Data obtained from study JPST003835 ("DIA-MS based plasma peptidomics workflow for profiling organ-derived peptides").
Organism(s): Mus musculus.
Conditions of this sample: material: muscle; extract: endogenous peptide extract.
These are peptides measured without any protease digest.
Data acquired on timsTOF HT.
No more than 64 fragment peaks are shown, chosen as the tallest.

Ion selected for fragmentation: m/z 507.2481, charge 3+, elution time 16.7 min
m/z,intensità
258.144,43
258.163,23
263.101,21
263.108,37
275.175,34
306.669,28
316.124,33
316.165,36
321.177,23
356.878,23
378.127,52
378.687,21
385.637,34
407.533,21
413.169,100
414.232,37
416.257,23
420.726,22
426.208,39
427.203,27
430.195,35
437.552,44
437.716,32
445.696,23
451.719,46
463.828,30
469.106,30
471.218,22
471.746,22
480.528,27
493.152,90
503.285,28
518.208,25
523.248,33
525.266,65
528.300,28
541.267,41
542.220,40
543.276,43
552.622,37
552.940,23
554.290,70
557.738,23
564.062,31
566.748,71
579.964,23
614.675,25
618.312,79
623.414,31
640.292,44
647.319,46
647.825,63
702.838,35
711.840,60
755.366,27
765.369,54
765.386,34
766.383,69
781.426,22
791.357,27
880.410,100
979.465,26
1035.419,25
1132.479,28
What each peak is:
275.175 → y2 +QK
503.285 → y4 +DI
618.312 → y5 +D
765.386 → y6 +F
880.410 → y7 +D
979.465 → y8 +V
554.290 → y9++ +K
647.319 → y11++ +GE
711.840 → y12++ +E
413.169 → b4
541.267 → b5 +K
755.366 → b7 +VD
451.719 → b8++ +F
1132.479 → b10 +DD
566.748 → b10++
258.144 → y2-NH3
702.838 → y12-H2O++
523.248 → b5-H2O
557.738 → b10-H2O++
647.825 → y11++ M+1
Leading candidate: PEGEKVDFDDIQK
Reliability: almost certain
Modifications: none | Formula: C66H102N16O25 | Monoisotopic mass: 1518.7202 Da | Source protein: Troponin T, fast skeletal muscle (Tnnt3, Q9QZ47) | Taxon: Mus musculus | Residues the ladder does not order: G3-E4, Q12-K13